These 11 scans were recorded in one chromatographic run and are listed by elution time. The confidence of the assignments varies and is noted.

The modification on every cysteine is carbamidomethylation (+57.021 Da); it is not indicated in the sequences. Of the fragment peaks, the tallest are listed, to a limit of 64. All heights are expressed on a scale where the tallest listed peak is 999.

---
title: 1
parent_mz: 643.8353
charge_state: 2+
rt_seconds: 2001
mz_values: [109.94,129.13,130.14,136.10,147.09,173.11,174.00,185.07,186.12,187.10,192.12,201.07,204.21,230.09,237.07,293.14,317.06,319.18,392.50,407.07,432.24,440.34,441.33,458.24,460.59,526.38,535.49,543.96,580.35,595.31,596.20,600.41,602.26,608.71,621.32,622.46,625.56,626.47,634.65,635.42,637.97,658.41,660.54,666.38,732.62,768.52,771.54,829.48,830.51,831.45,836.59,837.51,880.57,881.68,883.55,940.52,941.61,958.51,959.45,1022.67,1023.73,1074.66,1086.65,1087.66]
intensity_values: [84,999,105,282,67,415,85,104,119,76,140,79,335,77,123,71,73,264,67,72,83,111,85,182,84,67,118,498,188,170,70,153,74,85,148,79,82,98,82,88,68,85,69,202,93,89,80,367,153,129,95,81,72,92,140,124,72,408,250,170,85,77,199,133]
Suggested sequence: SLKEYAYLN[Deamidated]GK
Assignment confidence: 0.99
Also possible: n/a
Mods: deamidation on N9
Monoisotopic mass: 1285.6554 Da
Explained intensity: 62%
Bonds covered: 10 of 10
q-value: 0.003
Source protein: Myosin-B/C (O00936)
Position in protein: 316-326
Interpreted peaks: y1 +K 147.09, y2 +G 204.21, y3 +N[Deamidated] 319.18, y4 +L 432.24, y5 +Y 595.31, y6 +A 666.38, y7 +Y 829.48, y8 +E 958.51, y9 +K 1086.65, y9++ 543.96, y10++ +L 600.41, b2 +SL 201.07, b4 +KE 458.24, b5 +Y 621.32, y1-H2O 129.13, y2-H2O 186.12, b4-H2O 440.34, a2 173.11, y8-H2O or a8 940.52, immonium Y 136.10, y5 iso1 596.20, b5 iso1 622.46, y7 iso1 830.51, y8 iso1 959.45, y9 iso1 1087.66

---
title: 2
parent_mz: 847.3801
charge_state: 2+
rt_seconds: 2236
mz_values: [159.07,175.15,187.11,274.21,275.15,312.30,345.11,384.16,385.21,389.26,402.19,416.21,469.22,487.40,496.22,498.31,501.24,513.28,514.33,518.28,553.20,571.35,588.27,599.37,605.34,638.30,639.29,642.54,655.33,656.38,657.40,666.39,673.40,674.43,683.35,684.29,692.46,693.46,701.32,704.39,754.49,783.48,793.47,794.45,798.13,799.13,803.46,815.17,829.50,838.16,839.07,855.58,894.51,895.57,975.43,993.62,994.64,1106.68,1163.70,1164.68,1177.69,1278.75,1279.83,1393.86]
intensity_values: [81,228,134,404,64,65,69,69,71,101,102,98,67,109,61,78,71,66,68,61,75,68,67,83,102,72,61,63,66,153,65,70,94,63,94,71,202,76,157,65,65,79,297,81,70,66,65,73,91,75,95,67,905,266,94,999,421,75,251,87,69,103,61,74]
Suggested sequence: GENDN[Deamidated]GIVTTSTDDVR
Assignment confidence: 0.95
Also possible: n/a
Mods: deamidation on N5
Monoisotopic mass: 1692.7439 Da
Explained intensity: 69%
Bonds covered: 13 of 15
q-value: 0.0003
Source protein: Transmembrane protein (TGME49_299780, S8G1N9)
Position in protein: 58-73
Interpreted peaks: y1 +R 175.15, y2 +V 274.21, y3 +D 389.26, y5 +TD 605.34, y6 +S 692.46, y7 +T 793.47, y8 +T 894.51, y9 +V 993.62, y10 +I 1106.68, y11 +G 1163.70, y12 +N[Deamidated] 1278.75, y13 +D 1393.86, y14++ +N 754.49, b2 +GE 187.11, b4 +ND 416.21, b6 +N[Deamidated]G 588.27, b7 +I 701.32, b5-H2O 513.28, b5-NH3 514.33, b6-NH3 571.35, b7-H2O 683.35, b8-NH3 783.48, a2 159.07, a7 673.40, y6 iso1 693.46, y7 iso1 794.45, y8 iso1 895.57, y9 iso1 994.64, y11 iso1 1164.68, y12 iso1 1279.83

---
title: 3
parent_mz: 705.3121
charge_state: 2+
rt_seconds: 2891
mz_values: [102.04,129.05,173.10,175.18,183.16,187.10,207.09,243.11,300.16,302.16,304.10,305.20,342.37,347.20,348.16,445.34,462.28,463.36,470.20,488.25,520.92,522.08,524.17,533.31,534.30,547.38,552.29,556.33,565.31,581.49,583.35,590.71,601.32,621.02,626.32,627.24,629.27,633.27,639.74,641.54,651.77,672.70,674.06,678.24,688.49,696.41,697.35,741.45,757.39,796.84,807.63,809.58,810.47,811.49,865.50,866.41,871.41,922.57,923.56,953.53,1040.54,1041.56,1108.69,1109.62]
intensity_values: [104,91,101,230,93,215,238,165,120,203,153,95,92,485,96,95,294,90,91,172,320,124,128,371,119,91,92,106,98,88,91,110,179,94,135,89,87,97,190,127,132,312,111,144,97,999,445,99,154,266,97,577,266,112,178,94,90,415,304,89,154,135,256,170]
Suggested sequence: DGEGELIYAN[Deamidated]GDR
Assignment confidence: 0.95
Also possible: n/a
Mods: deamidation on N10
Monoisotopic mass: 1408.6107 Da
Explained intensity: 38%
Bonds covered: 8 of 12
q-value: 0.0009
Source protein: Membrane occupation and recognition nexus protein MORN1 (MORN1, A0A125YJY8)
Position in protein: 252-264
Interpreted peaks: y1 +R 175.18, y3 +GD 347.20, y4 +N[Deamidated] 462.28, y5 +A 533.31, y7 +IY 809.58, y8 +L 922.57, y10 +GE 1108.69, b2 +DG 173.10, b3 +E 302.16, b5 +GE 488.25, b6 +L 601.32, b5-H2O 470.20, b6-H2O 583.35, y4 iso1 463.36, y5 iso1 534.30, y7 iso1 810.47, y8 iso1 923.56, y10 iso1 1109.62

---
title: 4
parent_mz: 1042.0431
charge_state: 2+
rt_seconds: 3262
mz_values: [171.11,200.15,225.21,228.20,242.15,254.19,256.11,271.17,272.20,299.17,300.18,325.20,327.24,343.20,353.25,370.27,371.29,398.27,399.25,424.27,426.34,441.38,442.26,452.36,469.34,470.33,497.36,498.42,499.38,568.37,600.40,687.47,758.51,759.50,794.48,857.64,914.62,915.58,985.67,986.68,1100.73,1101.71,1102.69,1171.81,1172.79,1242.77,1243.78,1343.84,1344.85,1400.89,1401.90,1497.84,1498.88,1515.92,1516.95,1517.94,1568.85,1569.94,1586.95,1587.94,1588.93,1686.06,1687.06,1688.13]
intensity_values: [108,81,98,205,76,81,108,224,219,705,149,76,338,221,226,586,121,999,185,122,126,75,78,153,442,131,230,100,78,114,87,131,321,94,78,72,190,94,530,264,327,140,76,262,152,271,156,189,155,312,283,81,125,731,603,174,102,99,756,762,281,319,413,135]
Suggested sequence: VAAGVVAN[Deamidated]GTAADAGVASTGVAPR
Assignment confidence: 0.85
Also possible: n/a
Mods: deamidation on N8
Monoisotopic mass: 2082.0705 Da
Explained intensity: 81%
Bonds covered: 19 of 23
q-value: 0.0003
Source protein: Chromatin target of PRMT1 protein C-terminal domain-containing protein (TGME49_297430, A0A125YLE7)
Position in protein: 214-237
Interpreted peaks: y3 +APR 343.20, y4 +V 442.26, y6 +TG 600.40, y7 +S 687.47, y8 +A 758.51, y9 +V 857.64, y10 +G 914.62, y11 +A 985.67, y12 +D 1100.73, y13 +A 1171.81, y14 +A 1242.77, y15 +T 1343.84, y16 +G 1400.89, y17 +N[Deamidated] 1515.92, y18 +A 1586.95, y19 +V 1686.06, b2 +VA 171.11, b3 +A 242.15, b4 +G 299.17, b5 +V 398.27, b6 +V 497.36, b7 +A 568.37, y2-H2O 254.19, y3-H2O 325.20, y4-H2O 424.27, y17-H2O 1497.84, y17-NH3 1498.88, y18-H2O 1568.85, a4 271.17, a5 370.27, a6 469.34, b5 iso1 399.25, b6 iso1 498.42, y8 iso1 759.50, y10 iso1 915.58, y11 iso1 986.68, y12 iso1 1101.71, y13 iso1 1172.79, y14 iso1 1243.78, y15 iso1 1344.85, y16 iso1 1401.90, y17 iso1 1516.95, y18-H2O iso1 1569.94, y18 iso1 1587.94, y19 iso1 1687.06

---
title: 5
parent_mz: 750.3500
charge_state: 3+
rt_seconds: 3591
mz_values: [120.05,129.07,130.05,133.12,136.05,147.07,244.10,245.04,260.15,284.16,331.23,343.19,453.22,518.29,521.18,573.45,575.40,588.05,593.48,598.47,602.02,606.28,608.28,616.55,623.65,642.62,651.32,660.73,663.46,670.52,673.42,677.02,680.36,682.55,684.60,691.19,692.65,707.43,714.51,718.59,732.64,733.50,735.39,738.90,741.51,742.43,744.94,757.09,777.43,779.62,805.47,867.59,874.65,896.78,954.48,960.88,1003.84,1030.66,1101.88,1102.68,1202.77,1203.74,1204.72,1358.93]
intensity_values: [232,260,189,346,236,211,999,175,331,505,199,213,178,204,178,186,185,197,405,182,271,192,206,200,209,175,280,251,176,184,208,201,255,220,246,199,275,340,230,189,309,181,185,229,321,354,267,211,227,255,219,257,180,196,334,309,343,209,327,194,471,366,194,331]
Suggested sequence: N[Deamidated]QVDM[Oxidation]SAQGVTAYCNPLVHK
Assignment confidence: 0.75
Also possible: NQ[Deamidated]VDM[Oxidation]SAQGVTAYCNPLVHK 0.25
The peaks do not settle the modification site.
Source protein: Uncharacterized protein (TGME49_212270, S8ETY6)
Position in protein: 323-342
Interpreted peaks for the first candidate: y1 +K 147.07, y2 +H 284.16, y5 +PLV 593.48, y6 +N 707.43, y7 +C 867.59, y8 +Y 1030.66, y9 +A 1101.88, y10 +T 1202.77, y10++ 602.02, y11++ +V 651.32, y12 +G 1358.93, y14++ +AQ 779.62, y16++ +M[Oxidation]S 896.78, y18++ +VD 1003.84, b2 +N[Deamidated]Q 244.10, b3 +V 343.19, y11-H2O++ 642.62, immonium Y 136.05, y9 iso1 1102.68, y10 iso1 1203.74

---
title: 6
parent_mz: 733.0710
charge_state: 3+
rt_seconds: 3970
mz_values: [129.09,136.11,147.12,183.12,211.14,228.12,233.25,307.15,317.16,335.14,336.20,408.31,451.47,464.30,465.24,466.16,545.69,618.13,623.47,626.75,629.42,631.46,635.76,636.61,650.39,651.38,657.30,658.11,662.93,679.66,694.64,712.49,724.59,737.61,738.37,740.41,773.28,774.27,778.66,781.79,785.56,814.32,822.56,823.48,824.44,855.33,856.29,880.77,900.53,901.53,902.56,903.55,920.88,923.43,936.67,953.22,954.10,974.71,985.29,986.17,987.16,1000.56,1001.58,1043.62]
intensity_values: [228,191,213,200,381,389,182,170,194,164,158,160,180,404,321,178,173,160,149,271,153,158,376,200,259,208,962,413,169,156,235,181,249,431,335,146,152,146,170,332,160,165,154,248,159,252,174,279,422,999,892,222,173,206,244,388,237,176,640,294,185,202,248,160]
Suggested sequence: VQPLLTAPAVSPVHGNNPAWK as its M+1 isotope
Assignment confidence: 0.75
Also possible: n/a
Interpreted peaks: y1 +K 147.12, y8 923.43, y14++ 737.61, y15++ +A 773.28, y16++ +T 823.48, y18++ +LL 936.67, y19++ +P 985.29, y19+++ 657.30, b2 +VQ 228.12, y1-H2O 129.09, b2-NH3 211.14, b3-H2O 307.15

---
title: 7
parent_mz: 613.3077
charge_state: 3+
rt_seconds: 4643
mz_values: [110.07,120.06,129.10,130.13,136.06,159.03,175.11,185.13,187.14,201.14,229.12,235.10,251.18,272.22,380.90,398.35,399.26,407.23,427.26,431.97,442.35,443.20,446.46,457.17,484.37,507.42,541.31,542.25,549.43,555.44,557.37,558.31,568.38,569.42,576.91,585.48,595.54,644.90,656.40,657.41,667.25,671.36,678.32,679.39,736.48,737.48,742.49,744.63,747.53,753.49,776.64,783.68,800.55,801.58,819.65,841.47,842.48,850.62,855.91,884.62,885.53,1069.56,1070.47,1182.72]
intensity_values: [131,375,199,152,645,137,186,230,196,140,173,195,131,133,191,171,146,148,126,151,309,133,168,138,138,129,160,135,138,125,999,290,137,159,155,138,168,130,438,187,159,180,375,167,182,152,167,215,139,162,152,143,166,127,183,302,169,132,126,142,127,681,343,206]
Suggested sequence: DRYNEYLDLVN[Deamidated]GLPR
Assignment confidence: 0.95
Also possible: n/a
Mods: deamidation on N11
Monoisotopic mass: 1836.9006 Da
Explained intensity: 44%
Bonds covered: 9 of 14
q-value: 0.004
Source protein: Uncharacterized protein (TGME49_232560, S8GK29)
Position in protein: 538-552
Interpreted peaks: y1 +R 175.11, y4 +GLP 442.35, y5 +N[Deamidated] 557.37, y6 +V 656.40, y8 +DL 884.62, b4 549.43, b5 +E 678.32, b6 +Y 841.47, b8 +LD 1069.56, b9 +L 1182.72, a3 407.23, y2 or b2 272.22, immonium Y 136.06, y5 iso1 558.31, y6 iso1 657.41, b5 iso1 679.39, b6 iso1 842.48, b8 iso1 1070.47

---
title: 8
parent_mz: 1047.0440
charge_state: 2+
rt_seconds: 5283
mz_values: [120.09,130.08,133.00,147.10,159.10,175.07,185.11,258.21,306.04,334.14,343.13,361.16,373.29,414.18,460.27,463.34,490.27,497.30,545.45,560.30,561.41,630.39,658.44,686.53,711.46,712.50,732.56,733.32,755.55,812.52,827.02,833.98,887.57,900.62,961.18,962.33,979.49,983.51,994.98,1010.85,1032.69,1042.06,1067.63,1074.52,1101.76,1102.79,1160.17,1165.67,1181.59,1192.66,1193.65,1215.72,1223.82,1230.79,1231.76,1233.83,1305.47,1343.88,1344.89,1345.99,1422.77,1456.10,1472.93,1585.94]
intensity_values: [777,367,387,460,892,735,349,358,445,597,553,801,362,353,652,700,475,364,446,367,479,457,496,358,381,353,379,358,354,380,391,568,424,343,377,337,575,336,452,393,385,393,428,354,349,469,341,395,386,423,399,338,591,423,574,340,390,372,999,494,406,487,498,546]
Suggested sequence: EACFLQLENTQQAVSLLK as its M+1 isotope
Assignment confidence: 0.85
Also possible: n/a
Mods: only the fixed ones
Monoisotopic mass: 2091.0670 Da
Explained intensity: 18%
Bonds covered: 8 of 17
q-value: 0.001
Source protein: Transmembrane protein (TGME49_289150, S8EZW6)
Position in protein: 912-929
Interpreted peaks: y1 +K 147.10, y3 +LL 373.29, y4 +S 460.27, y6 +AV 630.39, y10 1101.76, y11 +E 1230.79, y12 +L 1343.88, b3 +EAC 361.16, b3-H2O 343.13, immonium F 120.09

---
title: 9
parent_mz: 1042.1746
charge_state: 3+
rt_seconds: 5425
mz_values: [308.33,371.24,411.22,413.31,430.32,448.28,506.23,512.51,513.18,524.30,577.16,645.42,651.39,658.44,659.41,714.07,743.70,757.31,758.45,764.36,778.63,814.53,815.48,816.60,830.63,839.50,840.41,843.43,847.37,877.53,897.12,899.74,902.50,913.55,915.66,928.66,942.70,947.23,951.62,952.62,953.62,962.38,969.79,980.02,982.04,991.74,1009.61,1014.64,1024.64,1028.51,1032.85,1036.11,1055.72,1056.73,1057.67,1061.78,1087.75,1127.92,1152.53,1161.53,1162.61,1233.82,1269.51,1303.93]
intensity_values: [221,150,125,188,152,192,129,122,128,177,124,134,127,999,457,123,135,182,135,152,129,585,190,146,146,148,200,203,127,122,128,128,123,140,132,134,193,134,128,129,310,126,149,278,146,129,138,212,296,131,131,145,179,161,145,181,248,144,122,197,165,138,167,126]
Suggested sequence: ESPPLPTGYLGQAGYMDGQM[Oxidation]TVGVPLSDVK as its M+1 isotope
Assignment confidence: 0.80
Also possible: ESPPLPTGYLGQAGYM[Oxidation]DGQMTVGVPLSDVK as its M+1 isotope 0.10
The peaks do not settle the modification site.
Source protein: Tola protein (TGME49_231840, A0A125YG78)
Position in protein: 839-868
Interpreted peaks for the first candidate: y4 448.28, y6 +PL 658.44, y8 +GV 814.53, y9 +V 913.55, y10 +T 1014.64, y11 +M[Oxidation] 1161.53, y12++ +Q 645.42, y18++ 942.70, b4 411.22, b5 +L 524.30, b19++ 982.04, b24++ 1233.82, y4-H2O 430.32, b20++ or b10 1055.72, parent-H2O+++ 1036.11, y6 iso1 659.41, y8 iso1 815.48, y11 iso1 1162.61

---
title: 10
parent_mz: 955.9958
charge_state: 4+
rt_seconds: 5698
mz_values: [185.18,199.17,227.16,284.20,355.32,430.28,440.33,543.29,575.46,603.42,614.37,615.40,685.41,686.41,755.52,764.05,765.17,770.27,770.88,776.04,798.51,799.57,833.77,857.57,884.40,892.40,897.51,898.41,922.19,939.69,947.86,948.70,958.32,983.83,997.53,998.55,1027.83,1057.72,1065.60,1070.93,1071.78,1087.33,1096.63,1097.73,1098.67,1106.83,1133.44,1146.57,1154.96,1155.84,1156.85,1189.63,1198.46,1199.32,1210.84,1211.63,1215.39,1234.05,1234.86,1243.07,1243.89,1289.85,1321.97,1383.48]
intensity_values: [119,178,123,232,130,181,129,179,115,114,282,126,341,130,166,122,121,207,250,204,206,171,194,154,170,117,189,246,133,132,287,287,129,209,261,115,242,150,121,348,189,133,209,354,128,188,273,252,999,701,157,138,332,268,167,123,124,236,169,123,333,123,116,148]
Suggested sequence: VLLELAM[Oxidation]AVTPSLASPASSATQDEVPTSFYRPEVAR as its M+1 isotope
Assignment confidence: 0.40
Also possible: n/a
Interpreted peaks: y13++ 776.04, y15++ +QD 897.51, y18+++ +SAT 685.41, y19++ +S 1070.93, y21++ +PA 1154.96, y21+++ 770.27, y22++ +S 1198.46, y23++ +A 1234.05, b8 857.57, b10 +VT 1057.72, b18++ 884.40, a2 185.18

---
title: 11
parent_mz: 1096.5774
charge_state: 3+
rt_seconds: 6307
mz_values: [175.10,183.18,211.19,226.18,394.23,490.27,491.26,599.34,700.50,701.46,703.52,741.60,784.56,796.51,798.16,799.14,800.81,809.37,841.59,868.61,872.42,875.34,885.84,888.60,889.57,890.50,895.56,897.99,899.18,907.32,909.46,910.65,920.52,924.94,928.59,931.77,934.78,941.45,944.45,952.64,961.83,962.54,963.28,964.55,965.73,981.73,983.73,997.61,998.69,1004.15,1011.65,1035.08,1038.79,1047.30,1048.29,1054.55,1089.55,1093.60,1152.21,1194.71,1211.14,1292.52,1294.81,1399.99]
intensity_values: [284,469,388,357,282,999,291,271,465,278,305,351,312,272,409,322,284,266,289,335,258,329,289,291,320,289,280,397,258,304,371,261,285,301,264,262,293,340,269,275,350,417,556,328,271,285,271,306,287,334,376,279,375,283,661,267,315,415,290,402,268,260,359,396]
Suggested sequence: SDCHVLSQGIRDLISLQVATPQPAPLPLSSS as its M+1 isotope
Assignment confidence: 0.90
Also possible: n/a
Mods: only the fixed ones
Monoisotopic mass: 3285.7027 Da
Explained intensity: 34%
Bonds covered: 14 of 30
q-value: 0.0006
Source protein: Adaptin c-terminal domain-containing protein (TGME49_272600, S8F1V8)
Position in protein: 1642-1672
Interpreted peaks: y5 490.27, y7 +PL 700.50, y9 +PA 868.61, y11 +PQ 1093.60, y12 +T 1194.71, y22++ 1152.21, b5 599.34, b13++ 741.60, b14++ +I 798.16, b15++ +S 841.59, b16++ +L 897.99, b17++ +Q 961.83, b18++ +V 1011.65, b19++ +A 1047.30, b25+++ 895.56, b8-H2O 909.46, a2 or y2-H2O 175.10, y5 iso1 491.26, y7 iso1 701.46, b8-H2O iso1 910.65

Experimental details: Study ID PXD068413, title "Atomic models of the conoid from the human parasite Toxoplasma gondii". This one is from Toxoplasma gondii. Cryo-EM structures of the Toxoplasma gondii conoid complexes were determined and conoid proteins identified. Proteomics of isolated conoid preparations (gel-separated, pooled sections) supported protein identification; a single run is deposited. Protein cleavage by trypsin. MS instrument: Orbitrap Eclipse. Fragment masses are of low resolution, good to about 0.5 m/z.